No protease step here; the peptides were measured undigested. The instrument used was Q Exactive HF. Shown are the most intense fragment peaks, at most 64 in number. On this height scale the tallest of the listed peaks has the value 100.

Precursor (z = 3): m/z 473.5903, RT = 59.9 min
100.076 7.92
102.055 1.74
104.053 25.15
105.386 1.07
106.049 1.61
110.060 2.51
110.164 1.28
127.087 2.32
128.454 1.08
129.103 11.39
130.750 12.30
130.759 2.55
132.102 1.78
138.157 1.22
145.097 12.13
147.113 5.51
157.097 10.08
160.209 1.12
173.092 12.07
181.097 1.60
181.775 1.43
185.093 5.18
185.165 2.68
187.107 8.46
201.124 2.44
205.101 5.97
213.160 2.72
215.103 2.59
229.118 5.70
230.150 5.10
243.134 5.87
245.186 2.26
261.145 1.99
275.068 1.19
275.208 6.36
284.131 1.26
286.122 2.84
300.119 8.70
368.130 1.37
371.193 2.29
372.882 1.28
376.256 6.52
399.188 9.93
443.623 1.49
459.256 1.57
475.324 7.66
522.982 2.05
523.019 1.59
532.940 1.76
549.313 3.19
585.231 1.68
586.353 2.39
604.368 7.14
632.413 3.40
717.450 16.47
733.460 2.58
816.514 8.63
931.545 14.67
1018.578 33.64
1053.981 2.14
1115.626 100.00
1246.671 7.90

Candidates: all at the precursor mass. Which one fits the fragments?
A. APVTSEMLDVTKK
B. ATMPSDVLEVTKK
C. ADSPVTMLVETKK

Choose B, ATMPSDVLEVTKK. Matching b and y ions: 4 for A, 12 for B and 5 for C.

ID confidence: confident
Identified fragments:
mz,ion
147.113,y1
275.208,y2
376.256,y3
475.324,y4
604.368,y5
717.450,y6
816.514,y7
931.545,y8
1018.578,y9
1115.626,y10
1246.671,y11
173.092,b2
129.103,y1-H2O
586.353,y5-H2O
549.313,y10-H2O^2+
286.122,b3-H2O
585.231,b6-H2O
145.097,a2
157.097,internal PS-CO
185.093,internal PS
185.165,internal VL-CO
187.107,internal DV-CO
201.124,internal VT
213.160,internal VL
215.103,internal DV
229.118,internal EV
230.150,internal TK
243.134,internal LE
300.119,internal PSD
399.188,internal PSDV
102.055,imm E
104.053,imm M